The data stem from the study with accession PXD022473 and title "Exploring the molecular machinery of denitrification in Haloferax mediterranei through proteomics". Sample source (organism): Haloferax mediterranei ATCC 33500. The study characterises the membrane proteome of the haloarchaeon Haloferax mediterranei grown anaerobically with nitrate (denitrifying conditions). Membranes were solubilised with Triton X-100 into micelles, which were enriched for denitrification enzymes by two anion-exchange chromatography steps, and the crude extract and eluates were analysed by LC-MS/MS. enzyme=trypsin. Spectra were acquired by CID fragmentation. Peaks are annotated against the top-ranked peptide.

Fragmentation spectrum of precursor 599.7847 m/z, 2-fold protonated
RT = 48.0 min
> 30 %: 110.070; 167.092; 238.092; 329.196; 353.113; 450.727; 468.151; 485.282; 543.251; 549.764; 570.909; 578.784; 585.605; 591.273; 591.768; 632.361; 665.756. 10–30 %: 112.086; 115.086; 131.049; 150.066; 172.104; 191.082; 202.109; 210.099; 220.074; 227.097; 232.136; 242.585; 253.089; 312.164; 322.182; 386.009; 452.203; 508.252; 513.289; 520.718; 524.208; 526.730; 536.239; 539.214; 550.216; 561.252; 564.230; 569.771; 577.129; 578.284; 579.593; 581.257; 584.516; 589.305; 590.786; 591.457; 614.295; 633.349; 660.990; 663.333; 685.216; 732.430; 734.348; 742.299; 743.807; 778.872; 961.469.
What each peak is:
| m/z | ion |
|---|---|
| 329.196 | y3 +GPR |
| 485.282 | y5 +GV |
| 632.361 | y6 +F |
| 961.469 | y9 +DDV |
| 549.764 | y10²⁺ +H |
| 238.092 | b2 +[+43.0058]-GH |
| 468.151 | b4 +DD |
| 312.164 | y3-NH3 |
| 210.099 | a2 |
| 590.786 | precursor-H2O²⁺ |
| 591.273 | precursor-NH3²⁺ |
| 110.070 | H immonium |
| 112.086 | R-NH3 immonium |
Putative IDs:
- [+43.0058]-GHDDVFGVGPR - likely, 80%
Precursor neutral mass: 1197.555 Da